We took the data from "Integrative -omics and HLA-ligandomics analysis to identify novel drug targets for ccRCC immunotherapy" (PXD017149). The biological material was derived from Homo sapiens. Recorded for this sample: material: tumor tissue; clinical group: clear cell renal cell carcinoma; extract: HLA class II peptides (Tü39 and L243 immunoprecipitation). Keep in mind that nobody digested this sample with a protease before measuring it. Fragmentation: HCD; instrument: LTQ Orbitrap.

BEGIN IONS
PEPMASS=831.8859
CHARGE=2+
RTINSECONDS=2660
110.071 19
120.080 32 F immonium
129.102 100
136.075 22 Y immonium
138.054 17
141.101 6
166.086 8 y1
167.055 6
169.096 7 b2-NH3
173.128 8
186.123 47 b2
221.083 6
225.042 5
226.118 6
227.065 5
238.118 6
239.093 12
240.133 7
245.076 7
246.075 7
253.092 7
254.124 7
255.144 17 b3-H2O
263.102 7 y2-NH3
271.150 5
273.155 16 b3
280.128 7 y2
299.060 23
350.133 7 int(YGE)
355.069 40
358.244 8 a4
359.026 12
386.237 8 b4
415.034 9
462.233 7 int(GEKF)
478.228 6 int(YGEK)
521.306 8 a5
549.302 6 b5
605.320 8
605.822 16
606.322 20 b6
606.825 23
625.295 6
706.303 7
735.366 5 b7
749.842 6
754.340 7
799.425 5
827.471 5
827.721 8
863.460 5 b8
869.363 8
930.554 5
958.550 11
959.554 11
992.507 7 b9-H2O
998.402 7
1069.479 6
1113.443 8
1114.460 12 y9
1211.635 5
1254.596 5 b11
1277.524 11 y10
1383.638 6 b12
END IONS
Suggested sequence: GKSIYGEKFEDENF, probability 99%
PTMs: none
Error: -0.0 ppm
Share of listed intensity explained: 38%
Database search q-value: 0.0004
Taxon: Homo sapiens
Neutral mass: 1661.757 Da
Residues the ladder does not order: G1-K2, F9-D11